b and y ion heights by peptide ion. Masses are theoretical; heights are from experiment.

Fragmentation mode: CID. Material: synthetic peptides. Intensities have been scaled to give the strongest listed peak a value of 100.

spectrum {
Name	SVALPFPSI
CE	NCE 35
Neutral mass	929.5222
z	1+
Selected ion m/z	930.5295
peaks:
316.187  27 <y3>;
371.229  2 <b4>;
463.255  2 <y4>;
560.308  100 <y5>;
615.350  31 <b6>;
673.392  12 <y6>;
712.403  2 <b7>;
744.429  6 <y7>;
799.435  7 <b8>
}

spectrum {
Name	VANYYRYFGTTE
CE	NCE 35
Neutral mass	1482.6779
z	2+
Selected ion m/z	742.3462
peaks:
249.108  19 <y2>;
285.156  6 <b3>;
350.156  4 <y3>;
407.177  19 <y4>;
437.209  2 <y7++>;
448.219  15 <b4>;
465.727  1 <b7++>;
518.740  4 <y8++>;
539.261  4 <b8++>;
554.246  27 <y5>;
567.772  6 <b9++>;
600.272  5 <y9++>;
611.282  23 <b5>;
618.296  16 <b10++>;
657.293  26 <y10++>;
668.820  53 <b11++>;
692.812  14 <y11++>;
717.309  19 <y6>;
767.383  24 <b6>;
873.410  31 <y7>;
930.447  43 <b7>;
1036.473  58 <y8>;
1077.515  100 <b8>;
1134.537  20 <b9>;
1199.537  15 <y9>;
1235.584  62 <b10>;
1313.580  8 <y10>;
1336.632  7 <b11>;
1384.617  1 <y11>
}

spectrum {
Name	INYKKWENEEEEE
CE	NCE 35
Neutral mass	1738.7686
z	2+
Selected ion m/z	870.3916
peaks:
277.103  2 <y2>;
391.198  13 <b3>;
406.146  6 <y3>;
481.758  3 <b7++>;
519.293  6 <b4>;
535.188  9 <y4>;
538.780  2 <b8++>;
603.301  5 <b9++>;
611.249  3 <y9++>;
647.388  23 <b5>;
664.231  7 <y5>;
667.822  19 <b10++>;
675.296  9 <y10++>;
732.344  56 <b11++>;
756.828  41 <y11++>;
778.274  22 <y6>;
796.865  100 <b12++>;
813.850  23 <y12++>;
833.467  31 <b6>;
907.316  8 <y7>;
962.509  44 <b7>;
1076.552  23 <b8>;
1093.396  28 <y8>;
1205.595  33 <b9>;
1221.491  43 <y9>;
1334.638  32 <b10>;
1349.586  19 <y10>;
1463.680  17 <b11>;
1512.649  11 <y11>
}

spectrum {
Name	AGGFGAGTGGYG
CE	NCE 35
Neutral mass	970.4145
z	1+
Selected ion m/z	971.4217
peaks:
454.193  6 <y5>;
461.214  9 <b6>;
511.215  27 <y6>;
518.236  3 <b7>;
582.252  15 <y7>;
619.283  12 <b8>;
639.273  36 <y8>;
676.305  6 <b9>;
733.326  15 <b10>;
786.342  15 <y9>;
843.363  30 <y10>;
896.390  100 <b11>
}

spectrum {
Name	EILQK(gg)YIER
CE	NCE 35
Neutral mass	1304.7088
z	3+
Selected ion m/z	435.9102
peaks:
175.119  4 <y1>;
209.126  8 <y3++>;
243.134  4 <b2>;
290.658  12 <y4++>;
304.162  57 <y2>;
356.218  3 <b3>;
363.711  1 <b5++>;
411.727  100 <y5++>;
417.246  99 <y3>;
475.756  38 <y6++>;
484.277  4 <b4>;
501.785  2 <b7++>;
532.298  23 <y7++>;
580.309  46 <y4>
}

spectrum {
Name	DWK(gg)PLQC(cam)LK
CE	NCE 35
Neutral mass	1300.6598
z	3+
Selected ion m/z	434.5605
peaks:
147.113  3 <y1>;
210.617  2 <y3++>;
260.197  3 <y2>;
272.629  8 <b3++>;
274.647  11 <y4++>;
302.114  17 <b2>;
321.156  3 <b4++>;
331.189  1 <y5++>;
377.698  29 <b5++>;
379.715  100 <y6++>;
420.228  23 <y3>;
441.727  4 <b6++>;
500.784  75 <y7++>;
521.742  5 <b7++>;
544.251  34 <b3>;
548.286  31 <y4>;
578.284  3 <b8++>;
593.824  13 <y8++>;
641.304  3 <b4>;
661.370  5 <y5>;
754.388  3 <b5>;
758.423  8 <y6>
}

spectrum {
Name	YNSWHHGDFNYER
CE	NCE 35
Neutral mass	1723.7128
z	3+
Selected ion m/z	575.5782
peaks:
175.119  4 <y1>;
234.116  1 <y3++>;
278.114  11 <b2>;
304.162  1 <y2>;
365.146  4 <b3>;
413.175  4 <b6++>;
441.686  2 <b7++>;
450.696  2 <y7++>;
467.225  5 <y3>;
499.199  13 <b8++>;
519.225  12 <y8++>;
551.225  1 <b4>;
581.268  2 <y4>;
587.755  13 <y9++>;
629.755  2 <b10++>;
680.794  11 <y10++>;
688.284  2 <b5>;
711.286  3 <b11++>;
724.311  100 <y11++>;
728.336  11 <y5>;
775.808  13 <b12++>;
781.332  29 <y12++>;
825.343  1 <b6>;
843.363  2 <y6>;
882.364  2 <b7>;
900.385  6 <y7>;
1037.443  4 <y8>
}

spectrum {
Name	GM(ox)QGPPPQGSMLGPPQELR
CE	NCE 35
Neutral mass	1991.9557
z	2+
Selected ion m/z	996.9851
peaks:
288.203  2 <y2>;
390.144  3 <b4>;
417.246  4 <y3>;
487.197  1 <b5>;
545.304  2 <y4>;
584.250  3 <b6>;
592.808  2 <y11++>;
642.357  7 <y5>;
656.838  1 <y12++>;
681.302  2 <b7>;
705.364  3 <y13++>;
739.410  85 <y6>;
753.890  8 <y14++>;
796.431  100 <y7>;
802.417  59 <y15++>;
809.361  9 <b8>;
830.927  51 <y16++>;
866.383  15 <b9>;
894.957  22 <y17++>;
909.515  30 <y8>;
953.415  12 <b10>;
968.474  5 <y18++>;
1040.556  14 <y9>;
1084.455  8 <b11>;
1127.588  12 <y10>;
1184.609  29 <y11>;
1197.539  29 <b12>;
1254.561  25 <b13>;
1312.668  2 <y12>;
1351.613  2 <b14>;
1409.721  13 <y13>;
1506.773  16 <y14>;
1576.725  4 <b16>;
1603.826  14 <y15>;
1660.848  4 <y16>;
1705.767  5 <b17>;
1818.851  11 <b18>
}

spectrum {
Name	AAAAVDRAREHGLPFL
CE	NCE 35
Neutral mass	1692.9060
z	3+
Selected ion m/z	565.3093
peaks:
279.170  2 <y2>;
376.223  11 <y3>;
499.251  2 <b6>;
546.329  3 <y5>;
574.800  3 <b11++>;
598.338  3 <y10++>;
603.310  3 <b12++>;
659.852  100 <b13++>;
683.388  1 <y6>;
705.386  3 <y12++>;
708.379  2 <b14++>;
740.905  2 <y13++>;
776.423  12 <y14++>;
781.913  40 <b15++>;
812.430  2 <y7>
}

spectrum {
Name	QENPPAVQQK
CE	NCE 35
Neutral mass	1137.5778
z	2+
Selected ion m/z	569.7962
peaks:
258.108  18 <b2>;
275.171  6 <y2>;
372.151  15 <b3>;
384.224  100 <y7++>;
403.230  24 <y3>;
441.246  21 <y8++>;
502.298  21 <y4>;
505.767  12 <y9++>;
670.388  21 <y6>;
736.362  6 <b7>;
767.441  58 <y7>;
881.484  21 <y8>;
992.480  3 <b9>
}